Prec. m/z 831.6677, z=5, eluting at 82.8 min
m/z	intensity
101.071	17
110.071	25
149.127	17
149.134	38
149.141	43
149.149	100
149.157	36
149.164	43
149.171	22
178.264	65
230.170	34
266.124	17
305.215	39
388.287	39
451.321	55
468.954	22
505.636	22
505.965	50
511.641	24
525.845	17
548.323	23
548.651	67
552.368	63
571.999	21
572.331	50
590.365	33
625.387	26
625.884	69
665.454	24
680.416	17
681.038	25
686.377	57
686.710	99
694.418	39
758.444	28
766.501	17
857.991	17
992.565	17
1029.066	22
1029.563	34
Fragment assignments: 451.32 is y1 +K(+304.21); 552.37 is y2 +T; 665.45 is y3 +L; 766.50 is y4 +T; 992.57 is y12^2+; 525.85 is b4^2+; 590.37 is b5^2+ +E; 625.88 is b6^2+ +A; 694.42 is b7^2+ +H; 758.44 is b8^2+ +Q; 505.97 is b8^3+; 548.65 is b9^3+ +Q; 857.99 is b10^2+ +A; 572.33 is b10^3+; 1029.56 is b13^2+ +LDD; 686.71 is b13^3+; 266.12 is int. HQ; 101.07 is imm. Q; 110.07 is imm. H; 305.22 is cleaved tag
Match: (+304.21)-K(+304.21)ALQ(+0.98)EAHQQALDDLQAEEDK(+304.21)VNTLTK(+304.21)
Conf.: high
Formula: C156[13C]28H305N39[15N]8O59; Theoretical neutral mass: 4153.3013 Da; Intensity explained: 53%; Bonds covered: 13 of 25; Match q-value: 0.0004

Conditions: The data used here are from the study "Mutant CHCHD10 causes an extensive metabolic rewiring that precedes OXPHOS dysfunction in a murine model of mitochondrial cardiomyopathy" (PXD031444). Derived from Mus musculus. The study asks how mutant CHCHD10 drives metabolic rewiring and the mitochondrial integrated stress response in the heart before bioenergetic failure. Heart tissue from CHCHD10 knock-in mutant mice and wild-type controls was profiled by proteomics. The sample: material: heart. Proteins were cut into peptides with trypsin. For these measurements the instrument was Orbitrap Fusion Lumos and fragmentation was done by HCD.